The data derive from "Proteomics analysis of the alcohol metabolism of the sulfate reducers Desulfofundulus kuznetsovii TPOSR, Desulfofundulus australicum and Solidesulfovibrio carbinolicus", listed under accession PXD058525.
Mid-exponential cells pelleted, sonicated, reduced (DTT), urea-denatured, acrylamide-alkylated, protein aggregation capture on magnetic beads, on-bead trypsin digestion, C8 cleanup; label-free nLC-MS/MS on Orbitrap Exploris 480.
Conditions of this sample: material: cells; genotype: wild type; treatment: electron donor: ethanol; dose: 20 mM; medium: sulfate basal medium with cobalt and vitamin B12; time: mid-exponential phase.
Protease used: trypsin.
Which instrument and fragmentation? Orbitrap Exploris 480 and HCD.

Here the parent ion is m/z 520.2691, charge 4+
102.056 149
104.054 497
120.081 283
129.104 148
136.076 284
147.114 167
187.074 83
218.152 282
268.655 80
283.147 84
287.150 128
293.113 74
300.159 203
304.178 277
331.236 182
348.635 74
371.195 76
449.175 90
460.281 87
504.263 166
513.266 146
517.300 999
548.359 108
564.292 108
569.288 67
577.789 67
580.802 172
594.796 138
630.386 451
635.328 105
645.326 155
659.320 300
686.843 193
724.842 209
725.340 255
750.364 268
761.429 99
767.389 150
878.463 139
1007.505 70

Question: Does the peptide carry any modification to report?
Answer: No modifications to list.

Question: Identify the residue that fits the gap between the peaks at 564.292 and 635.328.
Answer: Observed 71.036, residue mass 71.037, matched to alanine (A).

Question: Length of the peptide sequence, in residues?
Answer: Length: 17 residues.

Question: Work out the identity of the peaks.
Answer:
immonium E	102.056
immonium M	104.054
immonium F	120.081
y1-H2O	129.104
immonium Y	136.076
y1	147.114
int AD	187.074
y2	218.152
b2-NH3	287.150
int YE	293.113
int LGE	300.159
b2	304.178
y3	331.236
int GELA	371.195
y4	460.281
b8-H2O²⁺	504.263
b8²⁺	513.266
y5	517.300
b4	564.292
b9²⁺	594.796
y6	630.386
b5	635.328
b10²⁺	659.320
b11²⁺	724.842
b11²⁺+i	725.340
b6	750.364
y7	761.429
b7	878.463
b8-H2O	1007.505

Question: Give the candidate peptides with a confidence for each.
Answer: FRPYADKFYEMLGELAK (prob. 0.99)

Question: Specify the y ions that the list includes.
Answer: y1, y2, y3, y4, y5, y6 and y7.